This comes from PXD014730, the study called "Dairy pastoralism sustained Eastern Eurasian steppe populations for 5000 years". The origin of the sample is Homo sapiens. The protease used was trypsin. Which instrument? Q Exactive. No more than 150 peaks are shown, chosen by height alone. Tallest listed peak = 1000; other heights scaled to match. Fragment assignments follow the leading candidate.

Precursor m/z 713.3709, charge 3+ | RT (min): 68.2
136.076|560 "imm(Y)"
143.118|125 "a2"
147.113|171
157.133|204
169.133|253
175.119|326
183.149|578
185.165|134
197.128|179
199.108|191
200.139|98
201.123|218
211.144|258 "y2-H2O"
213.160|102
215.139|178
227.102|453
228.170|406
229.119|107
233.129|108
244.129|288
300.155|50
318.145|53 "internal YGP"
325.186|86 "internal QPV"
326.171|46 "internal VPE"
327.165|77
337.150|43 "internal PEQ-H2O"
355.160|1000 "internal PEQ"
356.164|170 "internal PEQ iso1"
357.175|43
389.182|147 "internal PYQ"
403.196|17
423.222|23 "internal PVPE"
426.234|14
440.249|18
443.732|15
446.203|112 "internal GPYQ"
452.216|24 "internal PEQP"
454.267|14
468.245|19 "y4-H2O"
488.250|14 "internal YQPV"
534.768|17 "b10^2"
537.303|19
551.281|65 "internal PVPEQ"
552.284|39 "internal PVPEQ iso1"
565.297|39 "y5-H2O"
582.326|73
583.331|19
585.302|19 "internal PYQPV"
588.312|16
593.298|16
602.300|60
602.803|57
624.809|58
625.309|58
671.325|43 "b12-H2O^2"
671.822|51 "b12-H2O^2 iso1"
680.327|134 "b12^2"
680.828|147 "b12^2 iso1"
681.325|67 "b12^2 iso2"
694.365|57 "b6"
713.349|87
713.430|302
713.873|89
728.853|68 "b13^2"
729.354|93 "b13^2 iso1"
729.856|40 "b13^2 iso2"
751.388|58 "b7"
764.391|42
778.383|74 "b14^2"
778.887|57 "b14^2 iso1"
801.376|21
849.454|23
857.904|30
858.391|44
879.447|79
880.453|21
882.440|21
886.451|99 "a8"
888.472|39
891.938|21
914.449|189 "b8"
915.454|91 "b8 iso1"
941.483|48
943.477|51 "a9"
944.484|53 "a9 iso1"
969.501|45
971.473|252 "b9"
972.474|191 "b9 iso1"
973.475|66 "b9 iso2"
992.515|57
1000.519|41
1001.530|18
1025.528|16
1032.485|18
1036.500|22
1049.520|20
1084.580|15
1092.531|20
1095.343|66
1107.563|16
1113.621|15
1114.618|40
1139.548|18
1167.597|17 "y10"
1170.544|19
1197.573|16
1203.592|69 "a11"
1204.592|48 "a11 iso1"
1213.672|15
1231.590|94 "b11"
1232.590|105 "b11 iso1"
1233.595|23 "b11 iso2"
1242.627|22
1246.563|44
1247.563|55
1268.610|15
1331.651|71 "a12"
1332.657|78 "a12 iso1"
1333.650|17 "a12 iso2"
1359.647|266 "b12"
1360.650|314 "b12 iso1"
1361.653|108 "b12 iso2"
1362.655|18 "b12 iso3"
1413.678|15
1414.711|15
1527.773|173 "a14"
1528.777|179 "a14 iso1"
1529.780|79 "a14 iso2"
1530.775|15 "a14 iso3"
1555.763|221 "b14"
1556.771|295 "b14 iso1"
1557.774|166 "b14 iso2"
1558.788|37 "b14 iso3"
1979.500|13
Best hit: IGRFGYGYGPYQPVPEQPL
ID confidence: probable, 90%
Competing matches: n/a
Elemental formula: C102H144N24O27
Backbone bonds with an ion: 9 of 18
Protein: Statherin (STATH, P02808)
Protein positions: 30-48
Organism: Homo sapiens
Precursor neutral mass: 2137.091 Da
Peptide ends: one end was not made by the enzyme
Residues the ladder does not order: I1-Y6, P15-L19